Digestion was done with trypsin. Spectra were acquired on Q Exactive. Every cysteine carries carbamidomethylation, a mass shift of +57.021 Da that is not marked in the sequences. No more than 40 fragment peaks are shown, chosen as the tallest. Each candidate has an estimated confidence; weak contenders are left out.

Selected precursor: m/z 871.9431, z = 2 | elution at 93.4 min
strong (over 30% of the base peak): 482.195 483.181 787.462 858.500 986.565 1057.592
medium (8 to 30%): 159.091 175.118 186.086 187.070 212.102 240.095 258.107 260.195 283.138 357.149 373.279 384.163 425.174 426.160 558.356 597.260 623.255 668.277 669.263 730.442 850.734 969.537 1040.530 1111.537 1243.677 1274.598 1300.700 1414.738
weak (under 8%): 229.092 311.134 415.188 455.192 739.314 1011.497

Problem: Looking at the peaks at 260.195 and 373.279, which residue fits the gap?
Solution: The spacing comes out at 113.084. That corresponds to leucine or isoleucine (L/I), residue mass 113.084.

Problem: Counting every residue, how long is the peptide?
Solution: 18 residues long.

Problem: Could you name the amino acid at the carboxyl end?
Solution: Lysine, symbol K.

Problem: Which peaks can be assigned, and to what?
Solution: 260.195 = y2, 373.279 = y3, 558.356 = y5, 730.442 = y7, 787.462 = y8, 858.500 = y9, 986.565 = y10, 1057.592 = y11, 1243.677 = y12, 1300.700 = y13, 1414.738 = y14, 187.070 = b2, 258.107 = b3, 969.537 = y10-NH3, 240.095 = b3-H2O, 311.134 = b4-H2O, 425.174 = b5-H2O, 426.160 = b5-NH3, 482.195 = b6-H2O, 483.181 = b6-NH3, 668.277 = b7-H2O, 669.263 = b7-NH3, 739.314 = b8-H2O, 186.086 = int. AN, 159.091 = imm. W

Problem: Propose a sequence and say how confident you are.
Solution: EGAANGWAQAGTANALLK
Estimated confidence: 0.99

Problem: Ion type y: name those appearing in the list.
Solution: y2, y3, y5, y7, y8, y9, y10, y11, y12, y13 and y14.

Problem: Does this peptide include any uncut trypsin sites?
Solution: None present.

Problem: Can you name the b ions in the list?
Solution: b2 and b3.

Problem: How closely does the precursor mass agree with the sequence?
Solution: By calculation the m/z is 871.9446, which means an error of -1.8 ppm.